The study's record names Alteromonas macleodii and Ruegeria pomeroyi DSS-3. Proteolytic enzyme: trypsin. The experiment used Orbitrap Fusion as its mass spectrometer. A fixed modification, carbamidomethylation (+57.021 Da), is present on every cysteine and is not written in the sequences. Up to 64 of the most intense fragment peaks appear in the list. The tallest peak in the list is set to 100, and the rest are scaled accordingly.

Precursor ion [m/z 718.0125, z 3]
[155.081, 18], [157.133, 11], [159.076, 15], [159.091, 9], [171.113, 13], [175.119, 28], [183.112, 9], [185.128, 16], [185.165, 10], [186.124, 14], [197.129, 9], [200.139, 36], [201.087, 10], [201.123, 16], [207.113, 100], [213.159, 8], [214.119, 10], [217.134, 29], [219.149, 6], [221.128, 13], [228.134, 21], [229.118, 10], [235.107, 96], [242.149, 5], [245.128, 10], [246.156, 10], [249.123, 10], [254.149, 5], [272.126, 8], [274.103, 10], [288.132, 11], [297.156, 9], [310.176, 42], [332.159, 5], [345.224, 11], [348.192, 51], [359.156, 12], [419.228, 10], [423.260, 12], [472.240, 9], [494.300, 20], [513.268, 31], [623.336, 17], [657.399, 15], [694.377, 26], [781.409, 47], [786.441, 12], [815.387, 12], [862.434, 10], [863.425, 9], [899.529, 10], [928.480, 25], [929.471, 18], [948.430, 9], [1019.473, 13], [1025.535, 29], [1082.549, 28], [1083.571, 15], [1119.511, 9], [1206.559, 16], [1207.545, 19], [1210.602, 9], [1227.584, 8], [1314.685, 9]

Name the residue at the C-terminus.
K = lysine.

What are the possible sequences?
AYLASFTGDGSGPFSAEALYK - 0.99

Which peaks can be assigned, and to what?
int. GP at 155.081 | int. LA-CO at 157.133 | int. AS at 159.076 | int. LA at 185.128 | int. AE at 201.087 | a2 at 207.113 | int. PF-CO at 217.134 | int. FT-CO at 221.128 | b2 at 235.107 | int. PF at 245.128 | int. FT at 249.123 | int. AEA at 272.126 | int. TGD at 274.103 | y2 at 310.176 | int. PFS at 332.159 | b3 at 348.192 | int. SAEA at 359.156 | b4 at 419.228 | y3 at 423.260 | y4 at 494.300 | y9 2+ at 513.268 | y5 at 623.336 | y6 at 694.377 | y7 at 781.409 | y8 at 928.480 | y9 at 1025.535 | y10 at 1082.549

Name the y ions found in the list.
y2, y3, y4, y5, y6, y7, y8, y9 and y10.

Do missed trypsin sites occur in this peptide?
No.